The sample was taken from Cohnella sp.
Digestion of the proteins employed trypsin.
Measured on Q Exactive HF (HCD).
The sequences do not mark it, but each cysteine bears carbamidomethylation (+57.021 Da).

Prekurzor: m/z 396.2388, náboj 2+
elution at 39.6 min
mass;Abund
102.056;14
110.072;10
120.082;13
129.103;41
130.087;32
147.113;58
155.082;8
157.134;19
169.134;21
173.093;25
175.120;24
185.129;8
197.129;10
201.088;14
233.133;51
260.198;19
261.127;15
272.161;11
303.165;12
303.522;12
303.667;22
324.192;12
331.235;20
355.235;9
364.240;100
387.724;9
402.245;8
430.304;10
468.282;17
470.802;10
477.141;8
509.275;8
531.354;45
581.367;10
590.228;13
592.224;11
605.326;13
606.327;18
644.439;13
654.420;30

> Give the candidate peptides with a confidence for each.
* M[+15.9949]LTVAIK - 99%

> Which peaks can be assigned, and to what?
147.11 is y1, 260.20 is y2, 331.24 is y3, 430.30 is y4, 531.35 is y5, 644.44 is y6, 261.13 is b2, 129.10 is y1-H2O, 130.09 is y1-NH3, 197.13 is b2-CH4SO, 468.28 is b5-CH4SO, 581.37 is b6-CH4SO, 233.13 is a2, 364.24 is parent-CH4SO²⁺, 387.72 is parent-NH3²⁺, 272.16 is int. TVA

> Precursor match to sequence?
Error in ppm: +1.0 (calculated m/z 396.2384).